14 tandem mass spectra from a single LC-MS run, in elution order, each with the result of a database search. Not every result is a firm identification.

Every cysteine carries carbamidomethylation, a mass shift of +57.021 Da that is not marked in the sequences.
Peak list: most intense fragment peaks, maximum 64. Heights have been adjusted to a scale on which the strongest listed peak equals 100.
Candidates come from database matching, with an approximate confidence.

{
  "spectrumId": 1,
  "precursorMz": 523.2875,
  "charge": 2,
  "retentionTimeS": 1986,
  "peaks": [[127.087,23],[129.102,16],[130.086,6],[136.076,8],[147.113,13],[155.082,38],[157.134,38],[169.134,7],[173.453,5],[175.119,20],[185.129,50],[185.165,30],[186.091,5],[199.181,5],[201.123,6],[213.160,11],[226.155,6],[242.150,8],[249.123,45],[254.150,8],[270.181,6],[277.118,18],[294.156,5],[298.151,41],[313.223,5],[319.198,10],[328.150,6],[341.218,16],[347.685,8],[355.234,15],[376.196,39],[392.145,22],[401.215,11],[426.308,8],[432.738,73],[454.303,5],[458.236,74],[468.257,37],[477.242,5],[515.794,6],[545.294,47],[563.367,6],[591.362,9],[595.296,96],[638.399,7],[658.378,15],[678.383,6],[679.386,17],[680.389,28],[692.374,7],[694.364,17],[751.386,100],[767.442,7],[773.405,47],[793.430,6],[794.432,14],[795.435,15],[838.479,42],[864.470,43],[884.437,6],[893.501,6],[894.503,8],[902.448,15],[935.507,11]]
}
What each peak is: y1 +K = 147.113 | y6 = 678.383 | b2 +GP = 155.082 | b3 +V = 254.150 | y1-H2O = 129.102 | y1-NH3 = 130.086 | a2 = 127.087 | a3 = 226.155 | imm(Y) = 136.076
Proposed peptides:
  GPVNPGTLYK - 90%

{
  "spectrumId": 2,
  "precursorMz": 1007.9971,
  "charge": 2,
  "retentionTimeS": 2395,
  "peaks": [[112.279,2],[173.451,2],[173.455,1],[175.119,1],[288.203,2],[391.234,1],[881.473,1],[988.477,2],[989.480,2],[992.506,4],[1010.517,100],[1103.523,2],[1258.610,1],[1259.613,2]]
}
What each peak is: b10-H2O = 1010.517
Proposed peptides:
  AIM[Oxidation]QANIGVNPNNDGETIK - 60%

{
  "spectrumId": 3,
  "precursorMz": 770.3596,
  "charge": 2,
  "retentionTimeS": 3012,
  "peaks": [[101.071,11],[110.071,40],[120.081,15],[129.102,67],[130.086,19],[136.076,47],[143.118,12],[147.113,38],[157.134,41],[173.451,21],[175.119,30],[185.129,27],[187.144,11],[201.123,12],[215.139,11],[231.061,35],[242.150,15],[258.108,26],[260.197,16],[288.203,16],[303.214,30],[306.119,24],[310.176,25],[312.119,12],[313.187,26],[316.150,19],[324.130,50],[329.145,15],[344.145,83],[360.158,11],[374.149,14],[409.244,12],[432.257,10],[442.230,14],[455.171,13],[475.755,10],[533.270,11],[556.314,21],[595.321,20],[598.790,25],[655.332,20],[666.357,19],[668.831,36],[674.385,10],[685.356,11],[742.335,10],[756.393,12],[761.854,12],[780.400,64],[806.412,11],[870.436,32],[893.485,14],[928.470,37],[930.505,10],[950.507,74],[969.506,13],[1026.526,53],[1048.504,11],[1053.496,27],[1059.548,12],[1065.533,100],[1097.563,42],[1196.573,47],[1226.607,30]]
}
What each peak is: y1 +R = 175.119 | y2 +I = 288.203 | y10 = 1053.496 | b3 +NMQ = 374.149 | precursor-NH3(2+) = 761.854 | imm(Q) = 101.071 | imm(F) = 120.081
Proposed peptides:
  NMQIGSNSFTGDIR - 90%

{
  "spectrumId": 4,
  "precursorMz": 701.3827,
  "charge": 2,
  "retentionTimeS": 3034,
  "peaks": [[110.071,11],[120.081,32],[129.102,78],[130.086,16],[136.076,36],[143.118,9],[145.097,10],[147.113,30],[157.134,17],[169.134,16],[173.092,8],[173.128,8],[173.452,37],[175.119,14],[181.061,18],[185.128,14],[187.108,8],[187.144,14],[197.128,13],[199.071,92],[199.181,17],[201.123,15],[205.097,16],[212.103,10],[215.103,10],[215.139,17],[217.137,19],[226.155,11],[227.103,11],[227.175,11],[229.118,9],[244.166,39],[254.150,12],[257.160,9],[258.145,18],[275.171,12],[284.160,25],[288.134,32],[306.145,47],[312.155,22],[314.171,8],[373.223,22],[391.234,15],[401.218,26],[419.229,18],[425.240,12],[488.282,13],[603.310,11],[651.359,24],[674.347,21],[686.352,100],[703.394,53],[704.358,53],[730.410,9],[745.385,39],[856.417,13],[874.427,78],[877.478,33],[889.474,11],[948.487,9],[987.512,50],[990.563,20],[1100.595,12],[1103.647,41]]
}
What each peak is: y1 +K = 147.113 | y2 +Q = 275.171 | y4 +SG = 419.229 | y7 +DGL = 704.358 | b2 +DV = 215.103 | y1-H2O = 129.102 | y1-NH3 = 130.086 | y2-H2O = 257.160 | y2-NH3 = 258.145 | y4-H2O = 401.218 | y7-H2O = 686.352 | a2 = 187.108
Proposed peptides:
  DVIKELDGLSGQK - 90%

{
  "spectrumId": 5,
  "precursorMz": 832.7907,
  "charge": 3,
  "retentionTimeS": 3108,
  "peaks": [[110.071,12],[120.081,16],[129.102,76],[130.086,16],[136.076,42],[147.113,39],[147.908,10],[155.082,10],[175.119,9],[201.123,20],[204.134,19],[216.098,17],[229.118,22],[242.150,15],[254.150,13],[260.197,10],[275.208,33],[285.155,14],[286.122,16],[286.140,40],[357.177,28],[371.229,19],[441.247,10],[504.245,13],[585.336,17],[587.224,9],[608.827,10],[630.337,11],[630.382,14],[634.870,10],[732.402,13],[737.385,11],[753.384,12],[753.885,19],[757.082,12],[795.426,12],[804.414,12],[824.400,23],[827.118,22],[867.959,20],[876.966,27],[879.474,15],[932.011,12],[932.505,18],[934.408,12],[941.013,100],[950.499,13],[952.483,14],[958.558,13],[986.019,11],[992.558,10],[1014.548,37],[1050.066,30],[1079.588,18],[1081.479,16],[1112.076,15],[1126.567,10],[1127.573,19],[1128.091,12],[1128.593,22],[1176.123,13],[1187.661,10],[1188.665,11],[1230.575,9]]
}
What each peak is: y1 +K = 147.113 | y2 +K = 275.208 | y11(2+) = 634.870 | y17(2+) = 941.013 | y18(2+) +F = 1014.548 | y19(2+) +A = 1050.066 | y21(3+) +GL = 757.082 | b3 +ING = 285.155 | y1-H2O = 129.102 | y1-NH3 = 130.086 | y17-H2O(2+) = 932.011 | y17-NH3(2+) = 932.505 | precursor-NH3(3+) = 827.118 | internal GLA = 242.150 | internal DGL = 286.140 | internal PTNK = 441.247 | imm(F) = 120.081
Proposed peptides:
  INGLAFPTNKGDGLDRPILNDKK - 90%

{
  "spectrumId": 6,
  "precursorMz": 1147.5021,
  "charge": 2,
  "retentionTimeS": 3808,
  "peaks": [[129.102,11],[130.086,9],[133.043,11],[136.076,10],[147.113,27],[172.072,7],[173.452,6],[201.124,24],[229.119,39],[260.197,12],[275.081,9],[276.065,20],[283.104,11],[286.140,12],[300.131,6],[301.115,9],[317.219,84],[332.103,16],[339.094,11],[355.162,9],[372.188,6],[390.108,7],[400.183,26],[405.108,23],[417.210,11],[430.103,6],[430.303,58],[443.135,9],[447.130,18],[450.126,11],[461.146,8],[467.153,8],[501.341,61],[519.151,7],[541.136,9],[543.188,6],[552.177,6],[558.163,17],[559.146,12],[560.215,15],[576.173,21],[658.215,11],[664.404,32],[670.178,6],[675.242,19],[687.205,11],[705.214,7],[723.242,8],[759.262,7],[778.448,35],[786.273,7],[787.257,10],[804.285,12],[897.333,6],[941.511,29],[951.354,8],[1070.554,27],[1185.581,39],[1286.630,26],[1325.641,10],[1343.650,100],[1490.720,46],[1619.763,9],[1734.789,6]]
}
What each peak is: y1 +K = 147.113 | y2 +L = 260.197 | y3 +G = 317.219 | y4 +L = 430.303 | y5 +A = 501.341 | y6 +Y = 664.404 | y7 +N = 778.448 | y8 +Y = 941.511 | y9 +E = 1070.554 | y10 +D = 1185.581 | y11 +T = 1286.630 | y12 +G = 1343.650 | y13 +F = 1490.720 | y14 +E = 1619.763 | y15 +D = 1734.789 | b2 +VE = 229.119 | b3 +G = 286.140 | b4 +N = 400.183 | b5 +C = 560.215 | b6 +D = 675.242 | b7 +E = 804.285 | b8 +F = 951.354 | y1-H2O = 129.102 | y1-NH3 = 130.086 | y12-H2O = 1325.641 | b5-NH3 = 543.188 | b6-NH3 = 658.215 | b7-H2O = 786.273 | b7-NH3 = 787.257 | a2 = 201.124 | a4 = 372.188 | internal GN = 172.072 | internal NC = 275.081 | internal CD = 276.065 | internal EGN-H2O = 283.104 | internal EGN = 301.115 | internal GNC = 332.103 | internal NCD = 390.108 | internal CDE = 405.108 | internal GNCD = 447.130 | internal EGNC = 461.146 | internal NCDE = 519.151 | internal CDEF = 552.177 | imm(C(cam)) = 133.043 | imm(Y) = 136.076
Proposed peptides:
  VEGNCDEFGTDEYNYALGLK - 99%

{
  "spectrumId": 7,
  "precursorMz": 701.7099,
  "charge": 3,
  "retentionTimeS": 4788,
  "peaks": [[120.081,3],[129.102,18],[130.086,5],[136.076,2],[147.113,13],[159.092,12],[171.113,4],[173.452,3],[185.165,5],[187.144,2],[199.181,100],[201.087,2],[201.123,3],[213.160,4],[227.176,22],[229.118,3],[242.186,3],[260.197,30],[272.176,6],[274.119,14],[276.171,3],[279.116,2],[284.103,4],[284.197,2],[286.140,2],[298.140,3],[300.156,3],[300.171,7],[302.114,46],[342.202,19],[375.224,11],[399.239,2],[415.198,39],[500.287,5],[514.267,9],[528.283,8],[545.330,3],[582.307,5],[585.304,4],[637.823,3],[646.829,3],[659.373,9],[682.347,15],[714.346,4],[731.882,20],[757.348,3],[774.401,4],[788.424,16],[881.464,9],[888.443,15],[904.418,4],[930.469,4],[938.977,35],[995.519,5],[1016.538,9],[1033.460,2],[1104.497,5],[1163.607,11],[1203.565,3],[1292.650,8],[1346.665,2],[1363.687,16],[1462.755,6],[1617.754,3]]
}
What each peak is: y1 +K = 147.113 | y2 +L = 260.197 | y3 +D = 375.224 | y5 +GI = 545.330 | y6 +N = 659.373 | y7 +D = 774.401 | y8 +N = 888.443 | y9 +K = 1016.538 | y10 +F = 1163.607 | y10(2+) = 582.307 | y11 +E = 1292.650 | y11(2+) = 646.829 | y12 +A = 1363.687 | y12(2+) = 682.347 | y13 +V = 1462.755 | y13(2+) = 731.882 | y14(2+) +L = 788.424 | y15(2+) +W = 881.464 | y16(2+) +D = 938.977 | y17(2+) +I = 995.519 | b2 +LI = 227.176 | b3 +D = 342.202 | b4 +W = 528.283 | y1-H2O = 129.102 | y1-NH3 = 130.086 | y2-H2O = 242.186 | y11-H2O(2+) = 637.823 | y12-NH3 = 1346.665 | y16-NH3(2+) = 930.469 | a2 = 199.181 | a4 = 500.287 | internal VA = 171.113 | internal LV-CO = 185.165 | internal AE = 201.087 | internal ID-CO = 201.123 | internal LV = 213.160 | internal ID = 229.118 | internal WL-CO = 272.176 | internal DW-CO = 274.119 | internal FK = 276.171 | internal LVA = 284.197 | internal GID = 286.140 | internal VAE = 300.156 | internal WL = 300.171 | internal DW = 302.114 | internal WLV = 399.239 | internal IDW = 415.198 | internal DWLV = 514.267 | imm(F) = 120.081 | imm(W) = 159.092
Proposed peptides:
  LIDWLVAEFKNDNGIDLK - 99%

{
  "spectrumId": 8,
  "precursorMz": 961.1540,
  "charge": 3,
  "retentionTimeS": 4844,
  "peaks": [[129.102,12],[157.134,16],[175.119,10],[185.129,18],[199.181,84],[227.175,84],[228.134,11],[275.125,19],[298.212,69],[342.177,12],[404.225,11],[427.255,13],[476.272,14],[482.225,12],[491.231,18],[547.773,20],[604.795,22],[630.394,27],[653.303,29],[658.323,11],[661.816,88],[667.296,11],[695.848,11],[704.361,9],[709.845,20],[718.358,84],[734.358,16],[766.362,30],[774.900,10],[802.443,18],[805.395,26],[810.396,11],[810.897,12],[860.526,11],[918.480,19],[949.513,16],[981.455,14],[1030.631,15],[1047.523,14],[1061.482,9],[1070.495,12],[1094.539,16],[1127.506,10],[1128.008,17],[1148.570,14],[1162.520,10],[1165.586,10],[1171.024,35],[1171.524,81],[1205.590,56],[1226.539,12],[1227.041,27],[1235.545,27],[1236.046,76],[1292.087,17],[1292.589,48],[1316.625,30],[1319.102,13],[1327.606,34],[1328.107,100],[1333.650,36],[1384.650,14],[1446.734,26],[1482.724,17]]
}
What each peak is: y4 = 476.272 | y6 +EE = 734.358 | y7 +A = 805.395 | y8 +L = 918.480 | y9 +E = 1047.523 | y10 +T = 1148.570 | y11 +G = 1205.590 | y12 +Q = 1333.650 | y13 +I = 1446.734 | b2 +HH = 275.125 | b5 +QTY = 667.296 | b6 +V = 766.362 | b8 +TN = 981.455 | b8(2+) = 491.231 | b9 +L = 1094.539 | b9(2+) = 547.773 | b10(2+) +N = 604.795 | b11(2+) +N = 661.816 | b12(2+) +L = 718.358 | b13(2+) +I = 774.900 | y1-H2O = 129.102 | y12-NH3 = 1316.625 | y12-H2O(2+) = 658.323 | b8-H2O(2+) = 482.225 | b11-NH3(2+) = 653.303 | b12-NH3(2+) = 709.845 | internal NLN = 342.177
Proposed peptides:
  HHQTYVTNLNNLIQGTELAEESLEK - 99%

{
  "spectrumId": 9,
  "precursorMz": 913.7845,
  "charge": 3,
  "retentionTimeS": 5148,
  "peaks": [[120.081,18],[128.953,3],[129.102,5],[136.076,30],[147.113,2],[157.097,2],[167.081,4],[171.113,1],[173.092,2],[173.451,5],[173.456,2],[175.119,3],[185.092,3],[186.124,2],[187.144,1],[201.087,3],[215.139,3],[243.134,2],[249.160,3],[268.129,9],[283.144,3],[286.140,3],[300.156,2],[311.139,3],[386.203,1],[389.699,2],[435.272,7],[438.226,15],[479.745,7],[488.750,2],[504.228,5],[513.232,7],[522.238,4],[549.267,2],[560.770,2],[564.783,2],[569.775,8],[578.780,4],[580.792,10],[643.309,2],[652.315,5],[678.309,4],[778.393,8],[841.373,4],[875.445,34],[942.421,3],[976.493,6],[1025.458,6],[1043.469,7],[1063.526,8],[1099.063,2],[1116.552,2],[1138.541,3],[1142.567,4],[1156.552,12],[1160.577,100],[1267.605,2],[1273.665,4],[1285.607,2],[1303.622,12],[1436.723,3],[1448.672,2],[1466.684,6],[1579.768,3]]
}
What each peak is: y1 +R = 175.119 | y3 +LF = 435.272 | y6 +PMD = 778.393 | y6(2+) = 389.699 | y7 +P = 875.445 | y7(2+) = 438.226 | y8 +T = 976.493 | y8(2+) = 488.750 | y9 +S = 1063.526 | y10 +P = 1160.577 | y10(2+) = 580.792 | y11 +I = 1273.665 | y12 +Y = 1436.723 | b2 +AE = 201.087 | b4 +GK = 386.203 | b5 +Y = 549.267 | b6 +E = 678.309 | b7 +Y = 841.373 | b8 +T = 942.421 | b9 +T = 1043.469 | b9(2+) = 522.238 | b10 +L = 1156.552 | b10(2+) = 578.780 | b11 +F = 1303.622 | b11(2+) = 652.315 | b12 +Y = 1466.684 | b13 +I = 1579.768 | y8-H2O(2+) = 479.745 | y10-H2O = 1142.567 | b4-NH3(2+) = 185.092 | b9-H2O = 1025.458 | b9-H2O(2+) = 513.232 | b10-H2O = 1138.541 | b10-H2O(2+) = 569.775 | b11-H2O = 1285.607 | b11-H2O(2+) = 643.309 | b12-H2O = 1448.672 | a2 = 173.092 | internal GK = 186.124 | internal TL-CO = 187.144 | internal TL = 215.139 | internal PST-H2O = 268.129 | internal FY-CO = 283.144 | internal PST = 286.140 | internal FY = 311.139 | imm(F) = 120.081 | imm(Y) = 136.076
Proposed peptides:
  AEGKYEYTTLFYIPSTPPMDLFR - 99%

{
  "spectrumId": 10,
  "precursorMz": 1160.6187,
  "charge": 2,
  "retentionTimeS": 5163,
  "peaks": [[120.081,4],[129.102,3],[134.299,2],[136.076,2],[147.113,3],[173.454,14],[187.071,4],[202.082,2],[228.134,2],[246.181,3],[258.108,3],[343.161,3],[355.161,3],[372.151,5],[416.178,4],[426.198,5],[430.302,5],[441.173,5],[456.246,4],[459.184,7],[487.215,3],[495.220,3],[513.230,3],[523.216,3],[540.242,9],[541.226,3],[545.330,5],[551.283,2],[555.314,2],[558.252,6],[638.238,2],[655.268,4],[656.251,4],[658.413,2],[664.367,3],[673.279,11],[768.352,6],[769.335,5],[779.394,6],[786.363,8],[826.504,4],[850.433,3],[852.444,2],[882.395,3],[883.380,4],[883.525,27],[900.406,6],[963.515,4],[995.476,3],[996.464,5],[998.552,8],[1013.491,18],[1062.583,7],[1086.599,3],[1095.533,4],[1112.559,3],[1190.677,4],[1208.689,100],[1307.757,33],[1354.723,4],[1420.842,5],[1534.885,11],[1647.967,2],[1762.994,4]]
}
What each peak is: y1 +K = 147.113 | y2 +V = 246.181 | y4 +AL = 430.302 | y5 +D = 545.330 | y6 +I = 658.413 | y8 +PA = 826.504 | y9 +G = 883.525 | y10 +D = 998.552 | y12 +PI = 1208.689 | y13 +V = 1307.757 | y14 +I = 1420.842 | y15 +N = 1534.885 | y16 +I = 1647.967 | y17 +D = 1762.994 | b2 +DA = 187.071 | b3 +A = 258.108 | b4 +N = 372.151 | b5 +S = 459.184 | b6 +V = 558.252 | b7 +D = 673.279 | b8 +I = 786.363 | b9 +N = 900.406 | b10 +I = 1013.491 | b11 +V = 1112.559 | y1-H2O = 129.102 | y12-H2O = 1190.677 | b5-H2O = 441.173 | b6-H2O = 540.242 | b6-NH3 = 541.226 | b7-H2O = 655.268 | b7-NH3 = 656.251 | b8-H2O = 768.352 | b8-NH3 = 769.335 | b9-H2O = 882.395 | b9-NH3 = 883.380 | b10-H2O = 995.476 | b10-NH3 = 996.464 | b11-NH3 = 1095.533 | internal NS = 202.082 | internal IN = 228.134 | internal DIN = 343.161 | internal NSVD = 416.178 | internal DINI = 456.246 | internal PIDGPA = 551.283
Proposed peptides:
  DAANSVDINIVPIDGPAIDALVK - 90%

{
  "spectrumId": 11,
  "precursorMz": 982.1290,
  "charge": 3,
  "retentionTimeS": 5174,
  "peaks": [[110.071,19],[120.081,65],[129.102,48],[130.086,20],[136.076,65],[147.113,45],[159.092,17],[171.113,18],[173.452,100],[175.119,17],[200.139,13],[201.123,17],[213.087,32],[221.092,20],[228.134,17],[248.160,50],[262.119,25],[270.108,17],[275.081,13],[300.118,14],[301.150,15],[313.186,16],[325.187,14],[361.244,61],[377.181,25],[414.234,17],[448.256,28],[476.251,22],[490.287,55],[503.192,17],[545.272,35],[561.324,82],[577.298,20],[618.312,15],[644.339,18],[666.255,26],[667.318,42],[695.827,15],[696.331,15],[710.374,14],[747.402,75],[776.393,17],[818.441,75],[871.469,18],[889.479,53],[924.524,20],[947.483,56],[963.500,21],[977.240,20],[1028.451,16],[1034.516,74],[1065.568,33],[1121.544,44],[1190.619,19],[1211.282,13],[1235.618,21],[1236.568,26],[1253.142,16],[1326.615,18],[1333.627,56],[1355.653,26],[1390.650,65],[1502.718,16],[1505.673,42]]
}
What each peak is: y1 +K = 147.113 | y2 +T = 248.160 | y3 +L = 361.244 | y4 +E = 490.287 | y5 +A = 561.324 | y6 +W = 747.402 | y7 +A = 818.441 | y8 +E = 947.483 | y9 +S = 1034.516 | y10 +S = 1121.544 | y11 +D = 1236.568 | y12 +P = 1333.627 | y12(2+) = 667.318 | y13 +G = 1390.650 | y13(2+) = 695.827 | y14 +D = 1505.673 | y19(2+) = 1028.451 | b2 +YG = 221.092 | b4 +VG = 377.181 | b5 +V = 476.251 | b8 +SVN = 776.393 | b9 +I = 889.479 | b13 = 1326.615 | y1-H2O = 129.102 | y1-NH3 = 130.086 | b6-H2O = 545.272 | b7-H2O = 644.339 | b9-H2O = 871.469 | a5 = 448.256 | internal GL = 171.113 | internal NI-CO = 200.139 | internal PD = 213.087 | internal NI = 228.134 | internal DGP = 270.108 | internal GCG = 275.081 | internal PDS = 300.118 | internal SVN = 301.150 | internal GVGV = 313.186 | internal SVNI = 414.234 | imm(Y) = 136.076 | imm(W) = 159.092 | y13(2+)+i = 696.331
Proposed peptides:
  YGVGVSVNIYGCGLDGPDSSEAWAELTK - 99%

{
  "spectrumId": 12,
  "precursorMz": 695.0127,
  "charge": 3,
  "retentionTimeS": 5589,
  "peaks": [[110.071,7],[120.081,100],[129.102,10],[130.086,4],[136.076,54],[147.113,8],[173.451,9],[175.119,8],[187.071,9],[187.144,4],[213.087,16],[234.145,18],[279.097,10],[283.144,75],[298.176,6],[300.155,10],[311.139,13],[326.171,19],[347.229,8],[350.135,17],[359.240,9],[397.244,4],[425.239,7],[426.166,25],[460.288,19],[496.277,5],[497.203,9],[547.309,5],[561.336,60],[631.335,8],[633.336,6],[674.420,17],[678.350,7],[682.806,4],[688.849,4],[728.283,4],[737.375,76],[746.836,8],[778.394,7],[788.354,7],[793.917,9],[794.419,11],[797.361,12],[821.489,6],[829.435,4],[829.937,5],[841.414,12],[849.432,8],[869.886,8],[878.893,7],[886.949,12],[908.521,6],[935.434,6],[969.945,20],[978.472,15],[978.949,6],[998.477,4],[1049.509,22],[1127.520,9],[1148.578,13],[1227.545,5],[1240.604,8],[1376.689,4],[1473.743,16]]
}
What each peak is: y1 +K = 147.113 | y2 +S = 234.145 | y3 +I = 347.229 | y5 +AE = 547.309 | y6 +M = 678.350 | y7 +Y = 841.414 | y8 +H = 978.472 | y9 +A = 1049.509 | y10 +V = 1148.578 | y11(2+) +I = 631.335 | y12 +D = 1376.689 | y12(2+) = 688.849 | y13 +P = 1473.743 | y13(2+) = 737.375 | y14(2+) +L = 793.917 | y15(2+) +A = 829.435 | y16(2+) +D = 886.949 | b2 +FY = 311.139 | b3 +D = 426.166 | b4 +A = 497.203 | y1-H2O = 129.102 | y1-NH3 = 130.086 | a2 = 283.144 | internal DA = 187.071 | internal PD = 213.087 | internal YD = 279.097 | internal DAL = 300.155 | internal LPD = 326.171 | internal YDA = 350.135 | internal PDIV = 425.239 | internal PDIVA = 496.277 | internal PDIVAH = 633.336 | imm(H) = 110.071 | imm(F) = 120.081 | imm(Y) = 136.076 | y14(2+)+i = 794.419 | y15(2+)+i = 829.937
Proposed peptides:
  FYDALPDIVAHYMAEISK - 99%

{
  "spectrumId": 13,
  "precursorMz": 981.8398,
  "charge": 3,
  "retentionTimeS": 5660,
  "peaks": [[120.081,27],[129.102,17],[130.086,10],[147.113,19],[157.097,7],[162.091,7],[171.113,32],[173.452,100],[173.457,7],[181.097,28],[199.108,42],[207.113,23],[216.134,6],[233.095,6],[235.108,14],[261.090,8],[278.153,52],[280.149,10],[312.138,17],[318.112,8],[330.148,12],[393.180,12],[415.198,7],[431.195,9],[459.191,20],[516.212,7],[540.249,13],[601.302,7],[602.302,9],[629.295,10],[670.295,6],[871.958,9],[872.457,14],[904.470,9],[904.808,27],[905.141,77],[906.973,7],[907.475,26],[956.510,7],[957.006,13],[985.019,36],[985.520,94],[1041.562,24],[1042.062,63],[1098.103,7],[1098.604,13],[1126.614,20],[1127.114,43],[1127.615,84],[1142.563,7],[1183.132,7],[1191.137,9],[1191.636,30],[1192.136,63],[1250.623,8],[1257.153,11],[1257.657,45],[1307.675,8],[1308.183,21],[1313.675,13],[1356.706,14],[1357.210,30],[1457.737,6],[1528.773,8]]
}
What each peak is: y1 +K = 147.113 | y2 +M = 278.153 | y3 +D = 393.180 | y4 +F = 540.249 | b2 +FS = 235.108 | y1-H2O = 129.102 | y1-NH3 = 130.086 | b4-H2O = 415.198 | a2 = 207.113 | imm(F) = 120.081
Proposed peptides:
  FSPTMEGLLGVATLATGRPVYLEFDMK - 60%

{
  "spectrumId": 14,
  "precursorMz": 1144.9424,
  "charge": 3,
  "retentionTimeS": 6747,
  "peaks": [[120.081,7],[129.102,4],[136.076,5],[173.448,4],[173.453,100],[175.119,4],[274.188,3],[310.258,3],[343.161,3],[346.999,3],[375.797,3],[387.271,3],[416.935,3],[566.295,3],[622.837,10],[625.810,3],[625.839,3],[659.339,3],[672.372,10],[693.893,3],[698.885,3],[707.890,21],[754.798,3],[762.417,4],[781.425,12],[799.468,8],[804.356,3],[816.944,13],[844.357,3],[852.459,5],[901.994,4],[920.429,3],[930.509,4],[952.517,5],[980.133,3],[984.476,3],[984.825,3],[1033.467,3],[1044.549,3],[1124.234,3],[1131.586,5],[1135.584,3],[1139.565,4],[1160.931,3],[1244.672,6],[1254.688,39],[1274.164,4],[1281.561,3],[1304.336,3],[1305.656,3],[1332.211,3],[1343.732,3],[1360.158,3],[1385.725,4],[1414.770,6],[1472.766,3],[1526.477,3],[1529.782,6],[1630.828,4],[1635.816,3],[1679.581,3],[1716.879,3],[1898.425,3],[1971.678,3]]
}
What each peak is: y1 +R = 175.119 | y2 +V = 274.188 | y3 +L = 387.271 | y7 = 799.468 | y9 +NM = 1044.549 | y11 +PL = 1254.688 | y12 +M = 1385.725 | y13 +S = 1472.766 | y14 +G = 1529.782 | y15 +T = 1630.828 | b7 = 762.417 | b9 +PA = 930.509 | b12 +GSG = 1131.586 | b13 +L = 1244.672 | b14 +V = 1343.732 | b15 +A = 1414.770 | imm(F) = 120.081
Proposed peptides:
  FPIGISFPAGSGLVAFAAVTGSMPLNMPESVLVR - 75%
  PFIGISFPAGSGLVAFAAVTGSMPLNMPESVLVR - 15%
These differ by one swap of neighbours.

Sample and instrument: Organisms in this study: Sulfurospirillum multivorans and Sulfurospirillum cavolei NBRC 109482. The sample: material: cells; extract: crude extract, short SDS gel cleanup. Proteins were subjected to digestion with trypsin. How were the spectra acquired? On Orbitrap Fusion, using HCD.